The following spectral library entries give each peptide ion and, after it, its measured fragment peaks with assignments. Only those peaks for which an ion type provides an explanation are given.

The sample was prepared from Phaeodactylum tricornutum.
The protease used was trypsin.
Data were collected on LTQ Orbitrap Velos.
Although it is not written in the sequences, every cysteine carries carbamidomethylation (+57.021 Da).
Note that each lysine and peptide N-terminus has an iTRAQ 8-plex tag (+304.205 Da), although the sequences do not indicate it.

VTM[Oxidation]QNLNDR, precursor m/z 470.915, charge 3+
175.119 | 0.605 <y1>
290.146 | 0.108 <y2>
376.282 | 0.148 <a1>
387.162 | 0.118 <y3-NH3>
404.189 | 0.422 <y3>
404.277 | 1.000 <b1>
487.315 | 0.525 <b2-H2O>
505.326 | 0.321 <b2>
517.273 | 0.614 <y4>
614.287 | 0.111 <y5-NH3>
631.315 | 0.537 <y5>
652.363 | 0.142 <b3>
742.348 | 0.372 <y6-NH3>
759.374 | 0.448 <y6>
Match confidence: almost certain

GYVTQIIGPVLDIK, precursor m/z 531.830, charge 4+
155.082 | 0.097 <int. GP>
169.133 | 0.156 <int. PV-CO>
197.128 | 0.056 <int. PV>
201.123 | 0.118 <int. VT>
229.118 | 0.078 <int. LD>
230.113 | 0.100 <int. TQ>
254.150 | 0.113 <int. GPV>
282.703 | 0.086 <y2^2>
367.234 | 0.063 <int. IGPV>
425.239 | 0.107 <int. PVLD>
451.315 | 1.000 <y1>
494.820 | 0.076 <y6^2>
525.295 | 0.370 <b2>
564.399 | 0.243 <y2>
579.872 | 0.072 <y8^2>
624.362 | 0.319 <b3>
679.426 | 0.366 <y3>
707.398 | 0.061 <b4-H2O>
725.410 | 0.076 <b4>
792.511 | 0.177 <y4>
853.467 | 0.321 <b5>
966.553 | 0.254 <b6>
1079.637 | 0.183 <b7>
1136.656 | 0.147 <b8>
Match confidence: almost certain